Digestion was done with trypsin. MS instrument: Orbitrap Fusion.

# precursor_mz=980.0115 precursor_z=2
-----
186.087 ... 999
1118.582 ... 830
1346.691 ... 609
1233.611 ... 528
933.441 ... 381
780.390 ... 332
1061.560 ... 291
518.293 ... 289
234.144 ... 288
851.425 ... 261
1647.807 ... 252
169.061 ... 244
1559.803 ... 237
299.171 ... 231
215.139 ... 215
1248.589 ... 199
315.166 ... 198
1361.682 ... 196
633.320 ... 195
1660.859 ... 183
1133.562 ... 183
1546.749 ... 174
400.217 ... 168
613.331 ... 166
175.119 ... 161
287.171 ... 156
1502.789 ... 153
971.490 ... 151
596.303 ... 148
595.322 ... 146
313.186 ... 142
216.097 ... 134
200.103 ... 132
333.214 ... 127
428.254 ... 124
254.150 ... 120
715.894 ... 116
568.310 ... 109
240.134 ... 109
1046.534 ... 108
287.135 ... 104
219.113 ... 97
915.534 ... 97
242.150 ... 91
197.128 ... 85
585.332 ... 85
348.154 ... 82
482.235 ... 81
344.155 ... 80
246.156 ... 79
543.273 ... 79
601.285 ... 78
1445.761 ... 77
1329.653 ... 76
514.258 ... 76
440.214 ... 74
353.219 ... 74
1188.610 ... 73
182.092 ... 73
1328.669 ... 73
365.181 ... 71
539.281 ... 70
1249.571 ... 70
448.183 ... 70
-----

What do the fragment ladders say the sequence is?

With a charge of 2+, the precursor at m/z 980.0115 amounts to 1958.008 Da as a neutral molecule.

y-ion series, C-terminus onward, starting at 19.018 (water plus a proton):
y2 234.144: +215.126 = a gap, perhaps K + S
y3 333.214: +99.070 = V
y5 518.293: +185.079 = a gap, perhaps A + N, or G + Q
y6 633.320: +115.027 = D
y7 780.390: +147.070 = F
y8 851.425: +71.035 = A
y10 1061.560: +210.135 = a gap, perhaps L/I + P
y11 1118.582: +57.022 = G
y12 1233.611: +115.029 = D
y13 1346.691: +113.080 = L/I
y14 1445.761: +99.070 = V
y15 1502.789: +57.028 = G
y16 1559.803: +57.014 = G
y17 1660.859: +101.056 = T
Difference between MH+ and the last y ion: 298.16 = a gap, not read here

b ladder from the N-terminus, baseline proton = 1.007:
b2 186.087: +185.080 = a gap, perhaps A + N, or G + Q
b3 299.171: +113.084 = L/I
b4 400.217: +101.046 = T
b ion 514.258: +114.041 = tentatively N, or G + G
b ion 613.331: +99.073 = V

These singly charged ions give only part of the sequence: {185.080}LTGGVLDG{210.135}AFD{185.079}V{215.126}. Mass does not tell L from I, so L stands for either.

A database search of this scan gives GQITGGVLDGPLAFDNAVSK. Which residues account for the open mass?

185.080: GQ, 185.080 by calculation
210.135: PL, 210.137 by calculation
185.079: NA, 185.080 by calculation
215.126: SK, 215.127 by calculation
Peptide mass: 1958.011 Da (calculated).

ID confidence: 99%
Annotation:
y2 234.144
y3 333.214
y5 518.293
y6 633.320
y7 780.390
y8 851.425
y10 1061.560
y11 1118.582
y12 1233.611
y13 1346.691
y14 1445.761
y15 1502.789
y16 1559.803
y17 1660.859
b2 186.087
b3 299.171
b4 400.217
b6 514.258
b7 613.331
b2-NH3 169.061
b5-NH3 440.214
b7-H2O 595.322
b7-NH3 596.303
a7 585.332
precursor-NH3 2+ 971.490
internal IT-H2O 197.128
internal IT 215.139
internal TGG 216.097
internal AF 219.113
internal QI 242.150
internal TGGV 315.166
internal AFDN 448.183